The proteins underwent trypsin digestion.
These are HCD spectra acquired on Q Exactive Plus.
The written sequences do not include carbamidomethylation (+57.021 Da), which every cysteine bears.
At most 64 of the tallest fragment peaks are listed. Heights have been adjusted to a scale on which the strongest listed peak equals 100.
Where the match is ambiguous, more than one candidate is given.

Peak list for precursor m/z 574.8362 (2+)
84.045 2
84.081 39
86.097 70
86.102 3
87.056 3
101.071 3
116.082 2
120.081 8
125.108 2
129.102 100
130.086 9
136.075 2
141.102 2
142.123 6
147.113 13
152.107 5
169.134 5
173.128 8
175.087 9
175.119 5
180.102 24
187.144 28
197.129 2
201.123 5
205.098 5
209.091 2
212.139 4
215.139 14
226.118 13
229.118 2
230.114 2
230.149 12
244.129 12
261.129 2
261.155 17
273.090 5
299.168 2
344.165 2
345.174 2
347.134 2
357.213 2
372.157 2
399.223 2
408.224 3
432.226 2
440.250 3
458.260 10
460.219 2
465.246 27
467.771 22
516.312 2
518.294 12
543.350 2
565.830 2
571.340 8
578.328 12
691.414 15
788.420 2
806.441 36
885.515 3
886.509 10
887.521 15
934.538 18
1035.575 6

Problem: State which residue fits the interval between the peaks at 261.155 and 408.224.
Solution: A difference of 147.069 is observed; it matches phenylalanine (F), residue mass 147.068.

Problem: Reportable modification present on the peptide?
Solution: None to report.

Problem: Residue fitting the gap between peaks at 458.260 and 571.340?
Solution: With a residue mass of 113.084, leucine or isoleucine (L/I) matches the gap of 113.080.

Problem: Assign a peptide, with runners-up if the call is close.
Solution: LTKDLIGFNK (prob. 99%)

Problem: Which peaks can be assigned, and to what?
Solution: 129.102 y_1-H2O | 86.097 L/I immonium | 84.081 K-NH3 immonium | 806.441 y_7 | 187.144 a_2 | 465.246 y_4 | 467.771 y_8++ | 934.538 y_8 | 261.155 y_2 | 691.414 y_6 | 215.139 b_2 | 147.113 y_1 | 244.129 y_2-NH3 | 578.328 y_5 | 230.149 internal TK | 518.294 y_9++ | 458.260 b_4 | 130.086 y_1-NH3 | 120.081 F immonium | 571.340 b_5 | 1035.575 y_9 | 201.123 internal DL-CO | 205.098 internal GF | 212.139 internal TK-H2O | 408.224 y_3 | 440.250 b_4-H2O | 87.056 N immonium | 357.213 internal KDL | 788.420 y_7-H2O | 229.118 internal DL | 197.129 b_2-H2O | 432.226 internal IGFN | 543.350 a_5 | 399.223 internal DLIG | 345.174 internal TKD | 565.830 prec-H2O++

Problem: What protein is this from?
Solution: Uncharacterized protein (CCNA_00398, A0A0H3C6R0), residues 374 to 383.

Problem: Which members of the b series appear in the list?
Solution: b2, b4 and b5.